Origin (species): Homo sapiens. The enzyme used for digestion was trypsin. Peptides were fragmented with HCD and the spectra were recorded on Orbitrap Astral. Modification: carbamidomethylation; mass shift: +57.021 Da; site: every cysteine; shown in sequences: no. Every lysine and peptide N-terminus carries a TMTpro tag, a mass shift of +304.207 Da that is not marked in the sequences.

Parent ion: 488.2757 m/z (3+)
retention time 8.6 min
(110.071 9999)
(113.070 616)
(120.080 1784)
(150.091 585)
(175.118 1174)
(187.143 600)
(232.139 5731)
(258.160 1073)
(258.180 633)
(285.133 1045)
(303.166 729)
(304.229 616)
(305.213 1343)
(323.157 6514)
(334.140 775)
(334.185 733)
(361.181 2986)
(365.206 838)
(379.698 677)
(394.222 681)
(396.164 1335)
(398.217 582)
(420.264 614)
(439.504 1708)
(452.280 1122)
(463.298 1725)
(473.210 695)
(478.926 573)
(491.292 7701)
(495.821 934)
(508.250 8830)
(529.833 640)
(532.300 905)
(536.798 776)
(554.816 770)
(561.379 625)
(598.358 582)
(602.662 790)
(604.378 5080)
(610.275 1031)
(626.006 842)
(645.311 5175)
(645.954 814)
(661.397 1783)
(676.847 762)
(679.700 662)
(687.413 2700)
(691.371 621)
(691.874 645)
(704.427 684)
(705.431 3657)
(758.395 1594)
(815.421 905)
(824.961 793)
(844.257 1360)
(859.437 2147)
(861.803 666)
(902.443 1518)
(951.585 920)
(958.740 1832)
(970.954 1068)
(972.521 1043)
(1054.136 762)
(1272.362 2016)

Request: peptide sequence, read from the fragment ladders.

The 3+ precursor ion, m/z 488.2757, has neutral mass 1461.805 Da.

y ions read from the C-terminal end; the starting point is water plus a proton (19.018):
y1 175.118: +156.100 = R
y2 232.139: +57.021 = G
y3 361.181: +129.042 = E
y4 508.250: +147.069 = F
y5 645.311: +137.061 = H
y6 758.395: +113.084 = L/I
y7 859.437: +101.042 = T
y8 972.521: +113.084 = L/I
Mass difference, last y ion to MH+: 490.29 = W with the terminal +304.21

Reading the b ions from the N-terminus, with a proton (1.007) as the start:
b1 491.292: +490.285 = W with the terminal +304.21
b2 604.378: +113.086 = L/I
b3 705.431: +101.053 = T

Answer: the peptide is WLTLHFEGR, with calculated mass 1461.805 Da. The steps do not tell L from I, so the letters chosen there are not shown by the ladders.

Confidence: very strong
Fragment ions: 175.12 -> y1, 232.14 -> y2, 361.18 -> y3, 508.25 -> y4, 645.31 -> y5, 323.16 -> y5++, 758.40 -> y6, 379.70 -> y6++, 859.44 -> y7, 972.52 -> y8, 491.29 -> b1, 604.38 -> b2, 705.43 -> b3, 687.41 -> b3-H2O, 463.30 -> a1, 285.13 -> int(HF), 334.14 -> int(FEG), 398.22 -> int(LHF), 110.07 -> immonium H, 120.08 -> immonium F, 305.21 -> whole tag